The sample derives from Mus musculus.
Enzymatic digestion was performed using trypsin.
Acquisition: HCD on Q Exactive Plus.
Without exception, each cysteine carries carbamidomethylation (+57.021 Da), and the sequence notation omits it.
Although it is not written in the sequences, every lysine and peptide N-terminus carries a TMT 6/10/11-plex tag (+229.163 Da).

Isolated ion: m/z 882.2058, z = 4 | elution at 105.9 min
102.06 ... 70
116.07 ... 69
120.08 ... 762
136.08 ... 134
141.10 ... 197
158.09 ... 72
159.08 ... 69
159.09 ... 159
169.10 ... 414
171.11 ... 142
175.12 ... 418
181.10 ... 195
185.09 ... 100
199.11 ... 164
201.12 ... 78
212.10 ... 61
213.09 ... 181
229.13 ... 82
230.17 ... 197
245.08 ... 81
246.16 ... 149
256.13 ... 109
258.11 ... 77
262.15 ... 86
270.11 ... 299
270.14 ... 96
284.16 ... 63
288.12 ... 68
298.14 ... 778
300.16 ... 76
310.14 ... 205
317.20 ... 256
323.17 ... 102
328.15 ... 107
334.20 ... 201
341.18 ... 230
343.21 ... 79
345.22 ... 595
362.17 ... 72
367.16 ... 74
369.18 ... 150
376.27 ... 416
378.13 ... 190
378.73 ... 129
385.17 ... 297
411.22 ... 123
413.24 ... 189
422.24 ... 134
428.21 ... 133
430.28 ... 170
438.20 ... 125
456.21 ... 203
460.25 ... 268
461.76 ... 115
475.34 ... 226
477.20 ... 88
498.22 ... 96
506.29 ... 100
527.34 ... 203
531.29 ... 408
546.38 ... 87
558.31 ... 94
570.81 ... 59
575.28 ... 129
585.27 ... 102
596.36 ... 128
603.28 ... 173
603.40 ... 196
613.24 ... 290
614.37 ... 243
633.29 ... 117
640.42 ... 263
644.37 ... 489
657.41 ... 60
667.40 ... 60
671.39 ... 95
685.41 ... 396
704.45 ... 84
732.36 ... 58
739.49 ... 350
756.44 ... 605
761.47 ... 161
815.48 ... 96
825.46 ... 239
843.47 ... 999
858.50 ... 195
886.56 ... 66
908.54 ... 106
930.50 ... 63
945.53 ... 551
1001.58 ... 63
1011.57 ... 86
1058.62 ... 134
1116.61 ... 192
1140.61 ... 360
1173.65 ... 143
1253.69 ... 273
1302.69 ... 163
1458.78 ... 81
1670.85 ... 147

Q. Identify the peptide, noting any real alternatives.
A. SPLSAASPAELPTEGAFPDGVEDISTLLADVAR [99%]

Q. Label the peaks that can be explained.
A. 175.12 is y1, 246.16 is y2, 345.22 is y3, 460.25 is y4, 531.29 is y5, 644.37 is y6, 858.50 is y8, 945.53 is y9, 1058.62 is y10, 1173.65 is y11, 1302.69 is y12, 1458.78 is y14, 1670.85 is y16, 317.20 is b1, 527.34 is b3, 614.37 is b4, 685.41 is b5, 756.44 is b6, 843.47 is b7, 1011.57 is b9, 1140.61 is b10, 1253.69 is b11, 158.09 is y1-NH3, 229.13 is y2-NH3, 596.36 is b4-H2O, 667.40 is b5-H2O, 825.46 is b7-H2O, 657.41 is a5, 815.48 is a7, 141.10 is int. PA-CO, 159.08 is int. SA, 169.10 is int. PA, 171.11 is int. VA, 181.10 is int. PT-H2O, 185.09 is int. SP, 199.11 is int. PT, 201.12 is int. LS, 213.09 is int. PD, 245.08 is int. ED, 256.13 is int. ASP, 258.11 is int. EGA, 270.11 is int. PDG, 288.12 is int. TEG, 298.14 is int. PAE, 300.16 is int. LAD, 310.14 is int. PTE-H2O, 328.15 is int. PTE, 369.18 is int. PDGV, 385.17 is int. SPAE, 411.22 is int. PAEL, 413.24 is int. LLAD, 456.21 is int. PTEGA, 498.22 is int. PDGVE, 603.28 is int. PTEGAF, 613.24 is int. PDGVED, 102.06 is imm. E, 120.08 is imm. F, 230.17 is intact tag

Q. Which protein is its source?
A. Rho GTPase-activating protein 45 (Arhgap45, Q3TBD2), residues 92 to 124.

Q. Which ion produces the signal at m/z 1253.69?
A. m/z 1253.69, ion b11, the first 11 residues (SPLSAASPAEL), charge 1+.